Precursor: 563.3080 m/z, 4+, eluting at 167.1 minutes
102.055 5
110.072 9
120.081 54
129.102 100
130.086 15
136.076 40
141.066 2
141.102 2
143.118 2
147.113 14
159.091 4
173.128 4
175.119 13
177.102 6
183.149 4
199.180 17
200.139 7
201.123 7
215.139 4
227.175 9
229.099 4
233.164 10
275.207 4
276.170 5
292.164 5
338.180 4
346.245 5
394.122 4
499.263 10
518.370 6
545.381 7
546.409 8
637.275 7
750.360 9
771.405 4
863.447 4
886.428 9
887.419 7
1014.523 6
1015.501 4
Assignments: 147.113 = y1; 275.207 = y2; 346.245 = y3; 771.405 = y6; 886.428 = y7; 1014.523 = y8; 292.164 = b2; 637.275 = b5; 750.360 = b6; 863.447 = b7; 129.102 = y1-H2O; 130.086 = y1-NH3; 199.180 = LL-CO internal; 200.139 = AK internal; 227.175 = LL internal; 276.170 = FK internal; 394.122 = DDY internal; 102.055 = imm E; 120.081 = imm F; 136.076 = imm Y
Top candidate: YKETDLLILFKDDYFAKK
P(correct): 99%
Modified residues: none; Formula: C108H164N22O30; Monoisotopic mass: 2249.1984 Da; Explained intensity: 73%; Species: Homo sapiens; Stretches of unproven order: Y1-K2, E3-D5, I8-F10, D13-F15

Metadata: Sample source (organism): Homo sapiens. The digest was prepared with trypsin. Fragmentation mode: HCD.